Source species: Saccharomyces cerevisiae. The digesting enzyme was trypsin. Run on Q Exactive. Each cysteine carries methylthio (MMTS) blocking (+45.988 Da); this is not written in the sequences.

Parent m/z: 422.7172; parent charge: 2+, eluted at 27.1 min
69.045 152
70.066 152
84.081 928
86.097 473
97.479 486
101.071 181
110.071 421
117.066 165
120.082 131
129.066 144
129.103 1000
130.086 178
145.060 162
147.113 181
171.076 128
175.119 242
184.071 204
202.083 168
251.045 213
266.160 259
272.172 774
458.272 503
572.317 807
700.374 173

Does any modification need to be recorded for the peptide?
None.

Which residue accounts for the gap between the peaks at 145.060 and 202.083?
Observed 57.023, residue mass 57.021, matched to glycine (G).

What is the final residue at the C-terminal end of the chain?
It is arginine (R).

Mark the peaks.
immonium P (70.07), internal GA-CO (101.07), a2 (117.07), internal GA (129.07), b2 (145.06), y1 (175.12), b3-H2O (184.07), b3 (202.08), y2 (272.17), y4 (458.27), y5 (572.32), y7 (700.37)

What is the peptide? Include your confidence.
GSGANSVPR, 0.99

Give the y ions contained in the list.
y1, y2, y4, y5 and y7.

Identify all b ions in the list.
b2 and b3.

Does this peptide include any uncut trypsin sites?
Zero missed sites.

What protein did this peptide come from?
Ras-like protein 2 (RAS2, P01120), residues 197 to 205.